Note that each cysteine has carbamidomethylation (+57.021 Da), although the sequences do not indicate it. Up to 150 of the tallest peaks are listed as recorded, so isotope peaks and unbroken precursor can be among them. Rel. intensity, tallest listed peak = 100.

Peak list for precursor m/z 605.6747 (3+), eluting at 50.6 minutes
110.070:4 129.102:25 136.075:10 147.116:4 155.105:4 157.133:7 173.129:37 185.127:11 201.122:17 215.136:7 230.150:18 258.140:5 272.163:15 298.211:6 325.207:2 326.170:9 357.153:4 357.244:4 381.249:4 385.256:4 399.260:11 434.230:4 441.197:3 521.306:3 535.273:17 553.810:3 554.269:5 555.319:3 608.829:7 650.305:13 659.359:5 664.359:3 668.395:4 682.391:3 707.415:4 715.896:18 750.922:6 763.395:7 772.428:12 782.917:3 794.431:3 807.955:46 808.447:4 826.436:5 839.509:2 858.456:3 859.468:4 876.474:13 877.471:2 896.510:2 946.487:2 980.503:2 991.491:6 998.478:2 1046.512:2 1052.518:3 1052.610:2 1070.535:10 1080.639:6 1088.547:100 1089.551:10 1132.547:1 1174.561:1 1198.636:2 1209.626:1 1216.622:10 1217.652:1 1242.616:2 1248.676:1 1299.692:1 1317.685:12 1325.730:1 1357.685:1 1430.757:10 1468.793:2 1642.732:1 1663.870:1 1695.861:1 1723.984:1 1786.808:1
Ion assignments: 147.116 = y1 +K | 434.230 = y4 +GTE | 535.273 = y5 +T | 650.305 = y6 +D | 763.395 = y7 +I | 876.474 = y8 +L | 991.491 = y9 +D | 1088.547 = y10 +P | 1216.622 = y11 +K | 608.829 = y11^2 | 1317.685 = y12 +T | 659.359 = y12^2 | 1430.757 = y13 +L | 715.896 = y13^2 | 772.428 = y14^2 +I | 807.955 = y15^2 +A | 201.122 = b2 +TV | 272.163 = b3 +A | 129.102 = y1-H2O | 858.456 = y8-H2O | 1070.535 = y10-H2O | 1198.636 = y11-H2O | 1299.692 = y12-H2O | 682.391 = b13-H2O^2 | 826.436 = b16-NH3^2 | 173.129 = a2 | 230.150 = TK internal | 326.170 = PDL internal | 399.260 = AILT internal | 877.471 = y8 13C | 1089.551 = y10 13C
Candidate: TVAILTKPDLIDTGTEK (confidence 0.99)
Modifications: none
Chemical formula: C80H139N19O28
Mass error: -0.8 ppm
Explained intensity: 74%
Bonds covered: 13 of 16
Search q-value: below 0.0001
Neutral mass: 1814.002 Da
Residues whose order the peaks leave open: T1-V2, G14-E16

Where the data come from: This one is from Cyprinus carpio. Experimental condition: material: skin mucus; treatment: Ichthyophthirius multifiliis exposure by cohabitation; time: 9 days post-exposure; group: exposed 9 days. For digestion, trypsin was used. MS/MS acquired on TripleTOF 5600.